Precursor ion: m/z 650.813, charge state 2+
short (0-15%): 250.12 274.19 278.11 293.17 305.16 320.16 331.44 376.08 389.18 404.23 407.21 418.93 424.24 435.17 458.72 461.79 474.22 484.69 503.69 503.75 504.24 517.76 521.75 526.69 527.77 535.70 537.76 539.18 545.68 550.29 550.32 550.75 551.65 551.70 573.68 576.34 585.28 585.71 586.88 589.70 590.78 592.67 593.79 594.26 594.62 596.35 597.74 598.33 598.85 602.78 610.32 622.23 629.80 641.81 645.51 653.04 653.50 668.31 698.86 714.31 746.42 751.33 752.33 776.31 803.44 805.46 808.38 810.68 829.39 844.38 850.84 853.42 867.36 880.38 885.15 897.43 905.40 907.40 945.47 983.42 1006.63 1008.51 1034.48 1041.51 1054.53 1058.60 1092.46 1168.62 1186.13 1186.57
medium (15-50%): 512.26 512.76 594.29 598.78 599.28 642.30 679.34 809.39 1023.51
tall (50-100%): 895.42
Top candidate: NYKSEEEFVR, 99%
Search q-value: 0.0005
Neutral mass: 1299.611 Da
Order taken from the database: V9-R10
Fragment assignments: 250.12 a2 | 274.19 y2 | 278.11 b2 | 389.18 b3-NH3 | 404.23 y3-NH3 | 503.75 y8-NH3++ | 512.26 y8++ | 512.76 y8++ 13C | 550.29 y4 | 585.28 y9-NH3++ | 593.79 y9++ | 641.81 prec-H2O++ | 642.30 prec-NH3++ | 679.34 y5 | 751.33 b6 | 808.38 y6 | 880.38 b7 | 895.42 y7 | 1023.51 y8 | 1186.57 y9

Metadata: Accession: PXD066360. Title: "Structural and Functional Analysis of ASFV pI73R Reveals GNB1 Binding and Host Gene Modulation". Material from Sus scrofa domesticus was analysed. Whole-cell SDS lysates or GFP-Trap affinity purifications were digested with trypsin by FASP and desalted on C18 tips. Peptides were run by nanoElute reversed-phase LC (65 min gradient) on a timsTOF Pro. Sample conditions: strain: WSL (wild boar lung cell line); material: cells; genotype: overexpression of ASFV pI73R-GFP. Peptides were generated by digestion with trypsin. Spectrometer: timsTOF Pro.